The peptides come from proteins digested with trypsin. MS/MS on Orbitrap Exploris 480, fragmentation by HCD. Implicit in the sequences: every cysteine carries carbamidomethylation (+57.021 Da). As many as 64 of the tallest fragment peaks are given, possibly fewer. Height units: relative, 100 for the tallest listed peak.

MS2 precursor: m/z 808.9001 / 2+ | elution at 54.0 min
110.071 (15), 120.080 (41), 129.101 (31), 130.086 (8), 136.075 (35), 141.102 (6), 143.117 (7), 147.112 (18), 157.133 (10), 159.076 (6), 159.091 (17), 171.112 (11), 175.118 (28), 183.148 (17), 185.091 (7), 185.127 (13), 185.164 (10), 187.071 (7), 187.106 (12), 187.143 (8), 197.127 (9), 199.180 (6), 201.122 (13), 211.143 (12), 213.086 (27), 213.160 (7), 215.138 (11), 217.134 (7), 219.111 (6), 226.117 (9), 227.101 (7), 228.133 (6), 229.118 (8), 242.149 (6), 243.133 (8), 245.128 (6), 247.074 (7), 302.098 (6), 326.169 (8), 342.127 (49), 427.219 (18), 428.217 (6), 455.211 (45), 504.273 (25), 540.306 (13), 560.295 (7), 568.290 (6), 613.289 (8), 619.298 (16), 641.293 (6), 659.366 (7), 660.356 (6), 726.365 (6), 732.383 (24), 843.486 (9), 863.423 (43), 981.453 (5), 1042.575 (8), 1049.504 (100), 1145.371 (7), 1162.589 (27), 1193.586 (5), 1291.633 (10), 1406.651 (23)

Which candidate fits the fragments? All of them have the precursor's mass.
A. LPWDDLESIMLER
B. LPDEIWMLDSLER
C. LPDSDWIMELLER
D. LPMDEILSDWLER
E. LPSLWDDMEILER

Candidate B. Counting the matched b and y ions gives 3 for A, 13 for B, 6 for C, 3 for D and 4 for E.

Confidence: secure, 99%
Peaks accounted for: 159.091 = imm. W | 175.118 = y1 | 183.148 = a2 | 185.091 = internal PD-CO | 201.122 = internal SL | 211.143 = b2 | 213.086 = internal PD | 215.138 = internal EI-CO | 217.134 = internal ML-CO | 229.118 = internal LD | 243.133 = internal EI | 245.128 = internal ML | 326.169 = b3 | 342.127 = internal PDE | 427.219 = a4 | 455.211 = b4 | 504.273 = y4 | 568.290 = b5 | 619.298 = y5 | 641.293 = internal PDEIW | 732.383 = y6 | 863.423 = y7 | 1049.504 = y8 | 1162.589 = y9 | 1291.633 = y10 | 1406.651 = y11